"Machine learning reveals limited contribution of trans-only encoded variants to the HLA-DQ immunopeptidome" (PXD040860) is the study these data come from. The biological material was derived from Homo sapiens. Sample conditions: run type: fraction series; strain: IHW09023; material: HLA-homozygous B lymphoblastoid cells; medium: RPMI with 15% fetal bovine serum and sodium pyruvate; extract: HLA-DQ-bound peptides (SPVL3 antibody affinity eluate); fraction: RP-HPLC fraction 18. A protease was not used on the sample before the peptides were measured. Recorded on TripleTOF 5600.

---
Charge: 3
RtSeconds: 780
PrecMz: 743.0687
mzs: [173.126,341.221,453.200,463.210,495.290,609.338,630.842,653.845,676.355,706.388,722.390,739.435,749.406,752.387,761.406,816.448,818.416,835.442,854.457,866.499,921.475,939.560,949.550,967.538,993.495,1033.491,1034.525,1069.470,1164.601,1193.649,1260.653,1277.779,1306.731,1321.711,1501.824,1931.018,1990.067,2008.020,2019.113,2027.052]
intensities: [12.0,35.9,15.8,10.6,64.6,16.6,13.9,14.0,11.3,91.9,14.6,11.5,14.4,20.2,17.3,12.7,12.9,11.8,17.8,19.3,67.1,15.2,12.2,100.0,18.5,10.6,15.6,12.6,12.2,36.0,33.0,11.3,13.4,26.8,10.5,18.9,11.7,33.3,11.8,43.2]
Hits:
#1 LSPQRVQGTPELSQPNPGPPK [high, 90%]
Monoisotopic mass: 2226.1757 Da; Protein's organism: Homo sapiens
Identified fragments:
ion	m/z
a2	173.126
y3	341.221
y5	495.290
y6	609.338
y12^2+	630.842
b12^2+	653.845
y19^3+	676.355
y7	706.388
b14-H2O^2+	752.387
b14^2+	761.406
b8	866.499
y9	921.475
b9-H2O	949.550
b9	967.538
y10	1034.525
b11	1193.649
y12	1260.653
b12	1306.731
y19	2027.052